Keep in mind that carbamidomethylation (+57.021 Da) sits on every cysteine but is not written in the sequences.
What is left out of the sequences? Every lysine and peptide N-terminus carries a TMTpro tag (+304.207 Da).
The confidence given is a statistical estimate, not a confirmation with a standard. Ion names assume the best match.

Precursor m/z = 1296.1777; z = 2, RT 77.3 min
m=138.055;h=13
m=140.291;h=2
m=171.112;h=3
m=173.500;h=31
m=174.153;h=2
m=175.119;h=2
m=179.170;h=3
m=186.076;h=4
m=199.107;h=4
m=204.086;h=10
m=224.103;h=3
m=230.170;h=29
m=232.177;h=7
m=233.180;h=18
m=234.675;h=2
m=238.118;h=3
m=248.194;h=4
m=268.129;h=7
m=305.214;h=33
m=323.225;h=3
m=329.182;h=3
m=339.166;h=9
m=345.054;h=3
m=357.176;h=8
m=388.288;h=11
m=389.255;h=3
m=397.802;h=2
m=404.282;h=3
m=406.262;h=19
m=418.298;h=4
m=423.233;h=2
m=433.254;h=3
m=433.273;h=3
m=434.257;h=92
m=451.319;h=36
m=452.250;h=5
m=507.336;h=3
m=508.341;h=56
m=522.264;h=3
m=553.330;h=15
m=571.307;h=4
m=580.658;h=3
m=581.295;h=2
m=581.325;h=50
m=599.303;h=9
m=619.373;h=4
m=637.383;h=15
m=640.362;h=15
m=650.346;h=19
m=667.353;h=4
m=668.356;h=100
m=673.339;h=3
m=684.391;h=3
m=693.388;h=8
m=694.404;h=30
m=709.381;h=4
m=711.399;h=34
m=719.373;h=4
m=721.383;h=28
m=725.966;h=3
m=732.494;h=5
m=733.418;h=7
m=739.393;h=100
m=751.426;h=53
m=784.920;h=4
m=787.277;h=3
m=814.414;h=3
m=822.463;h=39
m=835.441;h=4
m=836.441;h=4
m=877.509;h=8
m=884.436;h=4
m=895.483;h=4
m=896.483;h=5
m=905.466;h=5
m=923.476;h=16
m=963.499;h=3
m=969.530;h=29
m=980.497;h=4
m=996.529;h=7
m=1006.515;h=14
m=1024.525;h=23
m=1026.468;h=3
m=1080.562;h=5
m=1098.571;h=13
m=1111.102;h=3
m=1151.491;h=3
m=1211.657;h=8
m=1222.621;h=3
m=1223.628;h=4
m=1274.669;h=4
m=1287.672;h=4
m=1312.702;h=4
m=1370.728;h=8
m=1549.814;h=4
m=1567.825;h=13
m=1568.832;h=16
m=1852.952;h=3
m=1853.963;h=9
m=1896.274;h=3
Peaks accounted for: 451.319: y(1), 508.341: y(2), 637.383: y(3), 694.404: y(4), 751.426: y(5), 822.463: y(6), 969.530: y(7), 1098.571: y(8), 1211.657: y(9), 1312.702: y(10), 1567.825: y(13), 1852.952: y(16), 434.257: b(1), 581.325: b(2), 668.356: b(3), 739.393: b(4), 836.441: b(5), 923.476: b(6), 1024.525: b(7), 1222.621: b(9), 619.373: y(3)-H2O, 733.418: y(5)-H2O, 1080.562: y(8)-H2O, 1549.814: y(13)-H2O, 650.346: b(3)-H2O, 721.383: b(4)-H2O, 905.466: b(6)-H2O, 1006.515: b(7)-H2O, 406.262: a(1), 553.330: a(2), 640.362: a(3), 711.399: a(4), 895.483: a(6), 996.529: a(7), 1287.672: parent-NH3 2+, 171.112: internal-TP-CO, 199.107: internal-TP, 357.176: internal-APST, 599.303: internal-PTGTLE, 305.214: tag ion, 1568.832: y(13) isotope
Candidates, best first:
#1 EFSAPSTPTGTLEFAGGEGK - secure
Formula: C103[13C]14H181N23[15N]4O38; Theoretical neutral mass: 2590.3412 Da; Error: -0.1 ppm; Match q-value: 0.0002; Source protein: AHNAK nucleoprotein (Ahnak, A0ABK0LFP9); Taxon: Rattus norvegicus

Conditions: The analysed material came from Rattus norvegicus. Sample conditions: material: whole brain. Digest: trypsin. Acquisition: HCD on Orbitrap Fusion.